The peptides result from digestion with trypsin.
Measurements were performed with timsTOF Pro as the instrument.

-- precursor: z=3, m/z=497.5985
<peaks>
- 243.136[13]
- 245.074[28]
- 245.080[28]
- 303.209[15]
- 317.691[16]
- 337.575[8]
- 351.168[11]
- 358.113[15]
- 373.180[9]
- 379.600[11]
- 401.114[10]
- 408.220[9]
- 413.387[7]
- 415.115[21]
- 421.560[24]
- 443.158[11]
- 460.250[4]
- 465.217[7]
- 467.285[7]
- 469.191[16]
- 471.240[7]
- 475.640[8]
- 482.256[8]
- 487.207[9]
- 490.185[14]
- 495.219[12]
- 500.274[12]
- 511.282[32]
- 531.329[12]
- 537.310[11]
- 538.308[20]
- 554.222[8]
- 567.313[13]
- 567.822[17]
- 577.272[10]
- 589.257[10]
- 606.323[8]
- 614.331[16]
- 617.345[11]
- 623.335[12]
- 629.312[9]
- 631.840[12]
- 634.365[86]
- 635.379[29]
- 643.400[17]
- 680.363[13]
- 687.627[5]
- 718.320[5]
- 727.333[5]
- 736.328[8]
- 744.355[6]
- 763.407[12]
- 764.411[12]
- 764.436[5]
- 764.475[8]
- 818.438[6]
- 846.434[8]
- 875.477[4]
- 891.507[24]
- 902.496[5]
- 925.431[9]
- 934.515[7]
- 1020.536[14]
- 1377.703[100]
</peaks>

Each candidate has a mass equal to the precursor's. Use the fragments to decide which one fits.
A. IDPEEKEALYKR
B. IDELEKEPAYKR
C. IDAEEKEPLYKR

Candidate B: IDELEKEPAYKR.

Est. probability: 99%
Assignments: 1377.703 is y11, 634.365 is y5, 421.560 is y10^3+, 891.507 is y7, 317.691 is y5^2+, 303.209 is y2, 1020.536 is y8, 567.313 is y9^2+, 623.335 is y10-NH3^2+, 631.840 is y10^2+, 763.407 is y6, 617.345 is y5-NH3, 537.310 is y4, 471.240 is b4, 460.250 is int. PAYK